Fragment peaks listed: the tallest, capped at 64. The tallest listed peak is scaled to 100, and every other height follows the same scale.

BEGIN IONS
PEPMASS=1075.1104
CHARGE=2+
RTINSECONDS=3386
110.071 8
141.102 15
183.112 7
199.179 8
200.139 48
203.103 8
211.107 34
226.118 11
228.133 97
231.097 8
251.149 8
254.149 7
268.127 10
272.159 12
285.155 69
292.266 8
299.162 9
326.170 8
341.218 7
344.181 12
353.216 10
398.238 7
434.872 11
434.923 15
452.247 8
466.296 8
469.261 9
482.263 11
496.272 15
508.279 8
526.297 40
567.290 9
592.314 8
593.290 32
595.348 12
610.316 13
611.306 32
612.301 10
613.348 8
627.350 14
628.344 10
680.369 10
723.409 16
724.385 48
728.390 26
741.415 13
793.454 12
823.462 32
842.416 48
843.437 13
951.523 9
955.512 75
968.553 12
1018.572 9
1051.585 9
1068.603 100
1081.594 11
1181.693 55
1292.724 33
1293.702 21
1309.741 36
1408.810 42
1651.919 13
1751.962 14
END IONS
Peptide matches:
- NIGLTELVQIIINTTHLEK | 99%
PTMs: none; Formula: C96H165N25O30; Theoretical neutral mass: 2148.2154 Da; Precursor mass error: -4.3 ppm; Explained intensity: 72%; Backbone bonds with an ion: 11 of 18; Source protein: Exocyst complex component 6B (EXOC6B, Q9Y2D4); Location: 550-568
Fragment ions:
* 110.07 = imm H
* 200.14 = a2
* 203.10 = TT internal
* 211.11 = b2-NH3
* 228.13 = b2
* 231.10 = TE internal
* 251.15 = HL internal
* 254.15 = GLT-H2O internal
* 268.13 = b3-NH3
* 272.16 = GLT internal
* 285.16 = b3
* 326.17 = LTE-H2O internal
* 341.22 = LVQ internal
* 344.18 = LTE internal
* 398.24 = b4
* 482.26 = b5-NH3
* 508.28 = y4-H2O
* 526.30 = y4
* 610.32 = b6-H2O
* 611.31 = b6-NH3
* 627.35 = y5
* 723.41 = b7-H2O
* 724.39 = b7-NH3
* 728.39 = y6
* 741.42 = b7
* 823.46 = b8-NH3
* 951.52 = b9-NH3
* 955.51 = y8
* 1051.59 = y9-NH3
* 1068.60 = y9
* 1181.69 = y10
* 1292.72 = y11-NH3
* 1309.74 = y11
* 1408.81 = y12
* 1751.96 = y15

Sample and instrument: Material from Homo sapiens was analysed. Digestion: trypsin. Fragmentation used: HCD.